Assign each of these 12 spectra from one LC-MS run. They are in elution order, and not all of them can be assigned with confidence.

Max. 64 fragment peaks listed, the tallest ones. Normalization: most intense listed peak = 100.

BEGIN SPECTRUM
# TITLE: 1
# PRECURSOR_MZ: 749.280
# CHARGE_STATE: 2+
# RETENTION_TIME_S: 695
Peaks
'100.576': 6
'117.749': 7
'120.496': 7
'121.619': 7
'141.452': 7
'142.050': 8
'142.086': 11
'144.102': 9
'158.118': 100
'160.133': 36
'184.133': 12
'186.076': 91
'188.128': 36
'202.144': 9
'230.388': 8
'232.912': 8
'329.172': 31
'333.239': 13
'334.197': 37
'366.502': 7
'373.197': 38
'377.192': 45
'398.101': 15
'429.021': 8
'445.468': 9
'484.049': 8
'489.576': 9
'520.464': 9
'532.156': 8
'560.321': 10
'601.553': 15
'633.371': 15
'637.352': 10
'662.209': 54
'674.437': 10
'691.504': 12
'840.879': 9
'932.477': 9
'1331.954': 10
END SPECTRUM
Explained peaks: -
Possible peptides: not identified

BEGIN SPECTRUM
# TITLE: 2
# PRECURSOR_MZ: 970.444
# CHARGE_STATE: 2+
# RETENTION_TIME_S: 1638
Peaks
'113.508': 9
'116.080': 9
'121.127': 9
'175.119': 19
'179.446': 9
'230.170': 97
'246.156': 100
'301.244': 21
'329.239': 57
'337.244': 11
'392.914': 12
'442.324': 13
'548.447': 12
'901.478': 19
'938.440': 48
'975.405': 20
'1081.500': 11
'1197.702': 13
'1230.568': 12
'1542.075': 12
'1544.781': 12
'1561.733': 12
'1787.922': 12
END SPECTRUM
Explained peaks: 175.119: y1; 230.170: intact tag; 246.156: y2; 301.244: a1; 329.239: b1; 442.324: b2; 901.478: b6; 938.440: precursor-64(2+); 975.405: y9-64
Possible peptides:
1. (tmt)-VIENTDGSEEEM(ox)DAR (strong)

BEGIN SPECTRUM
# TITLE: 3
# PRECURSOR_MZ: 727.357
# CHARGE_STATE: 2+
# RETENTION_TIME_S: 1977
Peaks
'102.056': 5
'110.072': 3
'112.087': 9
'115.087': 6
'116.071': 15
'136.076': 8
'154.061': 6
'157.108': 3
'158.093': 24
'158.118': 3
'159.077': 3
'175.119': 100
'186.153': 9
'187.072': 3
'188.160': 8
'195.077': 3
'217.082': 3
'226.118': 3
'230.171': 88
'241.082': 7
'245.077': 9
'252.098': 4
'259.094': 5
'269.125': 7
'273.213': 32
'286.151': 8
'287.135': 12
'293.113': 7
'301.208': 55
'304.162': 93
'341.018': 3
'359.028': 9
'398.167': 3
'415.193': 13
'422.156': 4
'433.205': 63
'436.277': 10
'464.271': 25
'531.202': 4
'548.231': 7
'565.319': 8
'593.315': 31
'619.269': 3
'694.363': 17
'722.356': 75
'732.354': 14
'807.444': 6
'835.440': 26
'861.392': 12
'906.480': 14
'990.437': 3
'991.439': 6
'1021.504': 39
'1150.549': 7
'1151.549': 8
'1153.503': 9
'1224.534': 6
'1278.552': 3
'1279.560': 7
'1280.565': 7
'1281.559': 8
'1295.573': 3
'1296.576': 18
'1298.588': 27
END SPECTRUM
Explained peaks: 102.056: immonium E; 112.087: immonium R-17; 136.076: immonium Y; 157.108: y1-18; 158.093: y1-17; 159.077: internal-AD-28; 175.119: y1; 187.072: internal-AD; 217.082: internal-DE-28; 230.171: intact tag; 241.082: internal-EE-18; 245.077: internal-DE; 259.094: internal-EE; 273.213: a1; 286.151: y2-18; 287.135: y2-17; 293.113: internal-YE; 301.208: b1; 304.162: y2; 415.193: y3-18; 422.156: internal-YEE; 433.205: y3; 436.277: a2; 464.271: b2; 531.202: y4-17; 548.231: y4; 565.319: a3; 593.315: b3; 619.269: y5; 694.363: a4; 722.356: b4; 732.354: y6; 807.444: a5; 835.440: b5; 861.392: y7; 906.480: b6; 990.437: y8; 1021.504: b7; 1150.549: b8; 1151.549: b8 iso1; 1153.503: y9
Possible peptides:
1. (tmt)-AYEEIADEER (very strong)

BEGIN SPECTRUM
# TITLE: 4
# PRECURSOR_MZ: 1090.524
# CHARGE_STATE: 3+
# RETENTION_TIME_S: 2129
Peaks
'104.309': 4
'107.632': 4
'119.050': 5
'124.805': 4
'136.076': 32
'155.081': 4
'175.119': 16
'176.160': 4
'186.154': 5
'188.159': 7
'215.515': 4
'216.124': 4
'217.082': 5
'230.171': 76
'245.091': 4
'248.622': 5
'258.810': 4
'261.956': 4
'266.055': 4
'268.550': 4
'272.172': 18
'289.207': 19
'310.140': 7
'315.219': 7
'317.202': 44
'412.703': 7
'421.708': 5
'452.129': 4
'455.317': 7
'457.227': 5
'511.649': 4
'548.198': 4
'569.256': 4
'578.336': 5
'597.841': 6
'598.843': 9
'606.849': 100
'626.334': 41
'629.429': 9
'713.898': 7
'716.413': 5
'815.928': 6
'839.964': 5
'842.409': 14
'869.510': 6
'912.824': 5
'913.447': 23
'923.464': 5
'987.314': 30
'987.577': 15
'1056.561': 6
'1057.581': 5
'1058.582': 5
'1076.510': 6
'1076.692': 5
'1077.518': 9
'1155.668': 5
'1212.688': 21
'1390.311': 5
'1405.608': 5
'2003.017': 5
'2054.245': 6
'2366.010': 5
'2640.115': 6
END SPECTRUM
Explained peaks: 136.076: immonium Y; 155.081: internal-GP; 175.119: y1; 217.082: internal-SE; 230.171: intact tag; 272.172: y2; 289.207: a1; 310.140: internal-PPD; 315.219: y3(2+); 317.202: b1; 455.317: internal-K(tmt)P; 578.336: y8(2+); 597.841: y9-18(2+); 606.849: y9(2+); 626.334: b4; 629.429: y3; 713.898: y11(2+); 716.413: internal-TQEK(tmt); 842.409: b6; 869.510: y5-17; 913.447: b7; 987.577: y6; 1076.510: b8; 1155.668: y8; 1212.688: y9; 2366.010: b21-18
Possible peptides:
1. (tmt)-SPPDSEAYYGETDSDVDGPATQEK(tmt)PR (strong)

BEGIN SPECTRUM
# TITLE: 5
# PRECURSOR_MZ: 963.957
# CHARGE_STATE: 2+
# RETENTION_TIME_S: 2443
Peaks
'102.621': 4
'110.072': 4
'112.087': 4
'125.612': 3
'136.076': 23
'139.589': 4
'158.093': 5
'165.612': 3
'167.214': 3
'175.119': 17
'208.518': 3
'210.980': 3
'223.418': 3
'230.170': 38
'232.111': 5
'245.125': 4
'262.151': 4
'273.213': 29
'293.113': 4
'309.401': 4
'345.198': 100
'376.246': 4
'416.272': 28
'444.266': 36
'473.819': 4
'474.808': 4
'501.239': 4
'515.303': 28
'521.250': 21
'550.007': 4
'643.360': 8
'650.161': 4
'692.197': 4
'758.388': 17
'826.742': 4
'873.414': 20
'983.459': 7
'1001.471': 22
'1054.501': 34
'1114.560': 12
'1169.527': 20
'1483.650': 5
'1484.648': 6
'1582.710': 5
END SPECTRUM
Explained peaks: 112.087: immonium R-17; 136.076: immonium Y; 158.093: y1-17; 175.119: y1; 230.170: intact tag; 245.125: y2-17; 262.151: y2; 293.113: internal-YE; 345.198: b1; 416.272: a2; 444.266: b2; 515.303: b3; 521.250: y4; 643.360: b4; 758.388: b5; 873.414: b6; 983.459: y8; 1001.471: b8; 1054.501: y9; 1114.560: b9; 1169.527: y10; 1483.650: y13; 1484.648: y13 iso1; 1582.710: y14
Possible peptides:
1. (tmt)-DVAQDDAGLYEC(cam)VSR (very strong)

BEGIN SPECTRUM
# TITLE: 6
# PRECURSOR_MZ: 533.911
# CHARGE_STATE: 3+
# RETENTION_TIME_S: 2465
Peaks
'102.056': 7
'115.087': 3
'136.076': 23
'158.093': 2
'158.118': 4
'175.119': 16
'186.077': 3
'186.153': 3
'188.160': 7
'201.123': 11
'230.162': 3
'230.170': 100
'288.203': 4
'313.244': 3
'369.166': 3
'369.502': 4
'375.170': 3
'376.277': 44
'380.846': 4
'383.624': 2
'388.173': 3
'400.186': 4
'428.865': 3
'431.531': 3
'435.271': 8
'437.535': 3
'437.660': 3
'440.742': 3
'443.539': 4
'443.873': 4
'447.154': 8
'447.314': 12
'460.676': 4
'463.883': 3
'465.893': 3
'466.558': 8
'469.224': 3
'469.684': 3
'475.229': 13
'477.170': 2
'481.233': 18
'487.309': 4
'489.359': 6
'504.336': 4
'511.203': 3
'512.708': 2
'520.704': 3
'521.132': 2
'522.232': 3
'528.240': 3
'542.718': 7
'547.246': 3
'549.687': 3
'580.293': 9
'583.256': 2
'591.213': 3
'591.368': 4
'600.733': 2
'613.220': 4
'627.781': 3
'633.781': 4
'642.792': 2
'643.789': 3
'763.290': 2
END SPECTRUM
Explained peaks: -
Possible peptides: unidentified

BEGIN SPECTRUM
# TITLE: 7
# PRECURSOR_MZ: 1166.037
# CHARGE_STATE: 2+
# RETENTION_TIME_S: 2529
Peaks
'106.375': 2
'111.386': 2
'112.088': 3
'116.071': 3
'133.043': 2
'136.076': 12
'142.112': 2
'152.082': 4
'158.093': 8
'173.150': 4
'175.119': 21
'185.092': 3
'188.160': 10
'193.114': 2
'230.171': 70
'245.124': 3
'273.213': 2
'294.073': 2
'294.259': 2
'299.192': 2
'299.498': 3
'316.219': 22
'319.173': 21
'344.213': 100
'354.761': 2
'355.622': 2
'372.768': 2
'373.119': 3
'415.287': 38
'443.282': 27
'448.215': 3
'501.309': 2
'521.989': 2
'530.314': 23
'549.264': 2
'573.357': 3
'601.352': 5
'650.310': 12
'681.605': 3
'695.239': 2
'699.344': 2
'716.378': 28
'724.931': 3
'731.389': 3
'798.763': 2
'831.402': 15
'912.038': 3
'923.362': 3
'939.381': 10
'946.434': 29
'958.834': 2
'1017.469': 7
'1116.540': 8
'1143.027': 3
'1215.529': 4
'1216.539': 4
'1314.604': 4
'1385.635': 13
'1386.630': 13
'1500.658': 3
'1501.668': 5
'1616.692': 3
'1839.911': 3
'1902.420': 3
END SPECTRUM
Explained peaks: 112.088: immonium R-17; 133.043: immonium C(cam); 136.076: immonium Y; 158.093: y1-17; 175.119: y1; 230.171: intact tag; 245.124: y2-17; 316.219: a1; 319.173: y3; 344.213: b1; 415.287: a2; 443.282: b2; 448.215: y4; 530.314: b3; 549.264: y5; 573.357: a4; 601.352: b4; 650.310: y6; 699.344: b5-17; 716.378: b5; 831.402: b6; 939.381: y8; 946.434: b7; 1017.469: b8; 1116.540: b9; 1215.529: y10; 1216.539: y10 iso1; 1314.604: y11; 1385.635: y12; 1386.630: y12 iso1; 1500.658: y13; 1501.668: y13 iso1
Possible peptides:
1. (tmt)-NVSADDDAVYIC(cam)ETTEGSR (very strong)

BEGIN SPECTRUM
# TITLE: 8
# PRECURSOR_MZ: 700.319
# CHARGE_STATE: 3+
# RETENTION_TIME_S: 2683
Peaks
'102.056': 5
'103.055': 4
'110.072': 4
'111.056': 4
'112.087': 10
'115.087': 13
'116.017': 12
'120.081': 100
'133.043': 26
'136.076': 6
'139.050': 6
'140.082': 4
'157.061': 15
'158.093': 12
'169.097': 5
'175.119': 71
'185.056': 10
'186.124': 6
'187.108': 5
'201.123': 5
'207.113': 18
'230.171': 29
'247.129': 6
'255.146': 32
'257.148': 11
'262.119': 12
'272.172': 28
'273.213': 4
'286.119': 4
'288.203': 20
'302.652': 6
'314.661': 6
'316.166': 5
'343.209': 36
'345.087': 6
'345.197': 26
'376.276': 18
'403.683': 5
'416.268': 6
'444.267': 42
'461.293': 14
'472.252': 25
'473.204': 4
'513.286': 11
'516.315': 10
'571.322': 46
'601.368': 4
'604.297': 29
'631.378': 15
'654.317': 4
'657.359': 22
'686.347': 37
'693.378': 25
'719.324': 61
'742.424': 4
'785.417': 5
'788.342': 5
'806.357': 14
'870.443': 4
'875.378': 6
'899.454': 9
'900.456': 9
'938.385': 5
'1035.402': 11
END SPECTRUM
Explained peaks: 102.056: immonium E; 112.087: immonium R-17; 120.081: immonium F; 133.043: immonium C(cam); 158.093: y1-17; 169.097: internal-AP; 175.119: y1; 230.171: intact tag; 255.146: y2-17; 262.119: internal-FN; 272.172: y2; 343.209: y3; 345.197: b1; 416.268: a2; 444.267: b2; 472.252: y4; 571.322: y5; 604.297: b3; 686.347: y6; 719.324: b4; 785.417: y7; 788.342: b5-18; 806.357: b5; 899.454: y8; 900.456: y8 iso1; 1035.402: b7-18
Possible peptides:
1. (tmt)-DVC(cam)DSC(cam)SFNVDVEAPR (very strong)

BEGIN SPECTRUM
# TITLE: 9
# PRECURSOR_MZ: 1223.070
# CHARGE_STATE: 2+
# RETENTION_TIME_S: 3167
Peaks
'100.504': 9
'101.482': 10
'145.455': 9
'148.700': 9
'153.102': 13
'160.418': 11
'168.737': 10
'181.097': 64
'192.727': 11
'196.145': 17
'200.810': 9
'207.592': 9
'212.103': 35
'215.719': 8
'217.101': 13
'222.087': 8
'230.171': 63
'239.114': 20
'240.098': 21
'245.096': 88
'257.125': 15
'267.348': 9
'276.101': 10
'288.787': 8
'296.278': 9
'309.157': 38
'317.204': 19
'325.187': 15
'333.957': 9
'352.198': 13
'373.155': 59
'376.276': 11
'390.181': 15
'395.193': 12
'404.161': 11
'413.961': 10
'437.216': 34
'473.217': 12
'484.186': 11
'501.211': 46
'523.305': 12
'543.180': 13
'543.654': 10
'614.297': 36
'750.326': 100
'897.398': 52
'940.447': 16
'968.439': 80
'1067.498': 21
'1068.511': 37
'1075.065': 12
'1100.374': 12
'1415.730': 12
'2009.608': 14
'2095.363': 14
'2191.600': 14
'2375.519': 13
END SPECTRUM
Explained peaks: 230.171: intact tag; 317.204: b1; 325.187: internal-PNL; 373.155: internal-PM(ox)Q; 404.161: internal-M(ox)QQ; 501.211: internal-PM(ox)QQ; 614.297: internal-PM(ox)QQI; 750.326: b5; 897.398: b6; 940.447: a7; 968.439: b7; 1067.498: b8
Possible peptides:
1. (tmt)-STGC(cam)DFAVSPNLM(ox)PM(ox)QQIST (strong)

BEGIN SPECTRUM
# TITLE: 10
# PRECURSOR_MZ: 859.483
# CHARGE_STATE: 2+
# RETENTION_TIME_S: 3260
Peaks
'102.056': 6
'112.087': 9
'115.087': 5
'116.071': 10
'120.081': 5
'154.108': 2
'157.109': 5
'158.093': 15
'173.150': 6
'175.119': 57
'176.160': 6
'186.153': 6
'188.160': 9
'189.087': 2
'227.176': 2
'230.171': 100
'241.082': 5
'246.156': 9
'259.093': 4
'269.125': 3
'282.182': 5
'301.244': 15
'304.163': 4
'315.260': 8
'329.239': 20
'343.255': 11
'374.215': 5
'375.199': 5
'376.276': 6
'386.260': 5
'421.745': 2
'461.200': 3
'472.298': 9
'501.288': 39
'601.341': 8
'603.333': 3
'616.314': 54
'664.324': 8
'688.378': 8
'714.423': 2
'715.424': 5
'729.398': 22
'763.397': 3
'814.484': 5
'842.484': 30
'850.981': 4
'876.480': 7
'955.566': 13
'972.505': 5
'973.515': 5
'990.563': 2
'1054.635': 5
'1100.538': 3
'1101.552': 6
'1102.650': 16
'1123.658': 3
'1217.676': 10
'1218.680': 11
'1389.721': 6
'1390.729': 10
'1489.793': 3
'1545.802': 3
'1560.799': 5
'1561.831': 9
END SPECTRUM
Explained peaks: 102.056: immonium E; 112.087: immonium R-17; 157.109: y1-18; 158.093: y1-17; 175.119: y1; 227.176: internal-LI; 230.171: intact tag; 301.244: a1; 304.163: y2; 329.239: b1; 386.260: b2; 461.200: y4-17; 501.288: b3; 616.314: b4; 664.324: y6; 729.398: b5; 763.397: y7; 814.484: a6; 842.484: b6; 876.480: y8; 955.566: b7; 1054.635: b8; 1102.650: y10; 1123.658: b9-18; 1217.676: y11; 1218.680: y11 iso1; 1389.721: y13; 1390.729: y13 iso1
Possible peptides:
1. (tmt)-VGDDLILVSVSSER (very strong)
Probable co-eluting peptide: (tmt)-IEELEEEIEAER (2+), giving 375.199: y3; 472.298: b2; 601.341: b3; 714.423: b4; 972.505: b6; 1101.552: b7

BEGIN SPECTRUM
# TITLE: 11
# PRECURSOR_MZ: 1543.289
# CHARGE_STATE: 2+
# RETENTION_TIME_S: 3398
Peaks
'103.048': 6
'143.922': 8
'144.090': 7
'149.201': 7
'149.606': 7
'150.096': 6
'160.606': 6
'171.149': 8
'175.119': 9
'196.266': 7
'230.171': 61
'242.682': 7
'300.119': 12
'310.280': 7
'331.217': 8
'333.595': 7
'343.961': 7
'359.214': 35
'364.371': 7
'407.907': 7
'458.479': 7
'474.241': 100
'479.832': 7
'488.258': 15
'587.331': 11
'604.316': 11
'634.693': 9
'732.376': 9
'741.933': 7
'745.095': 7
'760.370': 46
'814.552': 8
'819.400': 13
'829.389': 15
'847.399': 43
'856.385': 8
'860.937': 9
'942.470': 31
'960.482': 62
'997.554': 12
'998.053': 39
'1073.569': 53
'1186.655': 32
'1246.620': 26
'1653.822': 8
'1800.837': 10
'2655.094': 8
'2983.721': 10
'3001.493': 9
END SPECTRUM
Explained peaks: 175.119: y1; 230.171: intact tag; 300.119: internal-PSD; 331.217: a1; 359.214: b1; 474.241: b2; 488.258: y4; 587.331: y5; 732.376: a5; 760.370: b5; 819.400: a6; 829.389: b6-18; 847.399: b6; 942.470: b7-18; 960.482: b7; 1073.569: b8; 1186.655: b9; 1246.620: y11
Possible peptides:
1. (tmt)-EDGTQSLIIVPASPSDSGEWTVVAQNR (strong)

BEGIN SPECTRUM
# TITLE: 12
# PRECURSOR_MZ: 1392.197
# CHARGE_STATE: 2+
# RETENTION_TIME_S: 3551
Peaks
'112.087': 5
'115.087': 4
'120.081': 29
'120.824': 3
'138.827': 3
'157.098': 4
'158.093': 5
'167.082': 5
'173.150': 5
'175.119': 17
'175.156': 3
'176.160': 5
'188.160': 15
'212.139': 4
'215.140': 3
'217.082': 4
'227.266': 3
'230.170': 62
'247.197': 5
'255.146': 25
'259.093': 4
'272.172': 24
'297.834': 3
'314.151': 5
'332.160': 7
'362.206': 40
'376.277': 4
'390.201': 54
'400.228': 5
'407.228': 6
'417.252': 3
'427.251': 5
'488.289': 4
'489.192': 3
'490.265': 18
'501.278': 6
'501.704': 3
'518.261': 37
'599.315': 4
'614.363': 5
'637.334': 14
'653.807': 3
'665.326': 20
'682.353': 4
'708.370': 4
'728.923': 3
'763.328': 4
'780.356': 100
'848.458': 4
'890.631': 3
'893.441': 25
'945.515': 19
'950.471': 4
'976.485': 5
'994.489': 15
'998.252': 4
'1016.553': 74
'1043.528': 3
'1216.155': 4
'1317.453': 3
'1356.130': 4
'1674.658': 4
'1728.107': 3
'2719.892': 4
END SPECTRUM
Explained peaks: 112.087: immonium R-17; 120.081: immonium F; 158.093: y1-17; 175.119: y1; 215.140: internal-LT; 217.082: internal-SE; 230.170: intact tag; 255.146: y2-17; 259.093: internal-EE; 272.172: y2; 314.151: internal-PSF-18; 332.160: internal-PSF; 362.206: a1; 390.201: b1; 400.228: y3; 490.265: a2; 501.278: y4; 518.261: b2; 614.363: y5; 637.334: a3; 665.326: b3; 763.328: b4-17; 780.356: b4; 848.458: y7; 893.441: b5; 945.515: y8; 976.485: b6-18; 994.489: b6; 1016.553: y9
Possible peptides:
1. (tmt)-C(cam)QFDLTLSEELSDAPSFITQPR (very strong)

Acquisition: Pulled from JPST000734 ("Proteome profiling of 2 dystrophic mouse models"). Species: Mus musculus. Sample details: strain: C57BL/6 background; material: tibialis anterior muscle; health: mixed: healthy and Duchenne muscular dystrophy models; time: 80 weeks of age; multiplexed genotypes: wild type, mdx, mdx52 (3 mice each); fraction: IEF fraction 01. Proteolysis: trypsin. MS/MS on Q Exactive, fragmentation by HCD.